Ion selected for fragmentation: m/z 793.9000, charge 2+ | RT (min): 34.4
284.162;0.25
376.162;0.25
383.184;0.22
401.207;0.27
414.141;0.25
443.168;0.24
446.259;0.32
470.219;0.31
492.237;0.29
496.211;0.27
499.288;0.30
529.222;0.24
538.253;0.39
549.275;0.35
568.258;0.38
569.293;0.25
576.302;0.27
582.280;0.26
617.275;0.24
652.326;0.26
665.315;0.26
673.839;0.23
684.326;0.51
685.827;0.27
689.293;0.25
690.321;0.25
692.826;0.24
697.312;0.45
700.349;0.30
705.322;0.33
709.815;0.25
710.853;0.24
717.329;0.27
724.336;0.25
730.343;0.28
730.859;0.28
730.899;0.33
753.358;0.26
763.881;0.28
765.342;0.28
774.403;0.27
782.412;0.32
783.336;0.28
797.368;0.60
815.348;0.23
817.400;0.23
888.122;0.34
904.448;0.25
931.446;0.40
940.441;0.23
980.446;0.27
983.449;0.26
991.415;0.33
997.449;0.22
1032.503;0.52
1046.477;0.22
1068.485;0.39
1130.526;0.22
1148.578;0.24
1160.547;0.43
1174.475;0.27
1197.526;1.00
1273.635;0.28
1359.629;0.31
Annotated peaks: {"1032.50": "y10", "1160.55": "y11", "931.45": "y9", "1273.64": "y12", "692.83": "y13-H2O++", "817.40": "y8"}
Peptide candidates:
- ALELQTNIENAGGEK 90%
Mods: none
Elemental formula: C66H111N19O26
Share of listed intensity explained: 11%
Order taken from the database: A1-E3, I8-K15

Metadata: Sample source (organism): Arabidopsis thaliana. Experimental condition: extract: IgG bead affinity purification, in-gel tryptic digest. Digest: trypsin. The peptides were measured on maXis.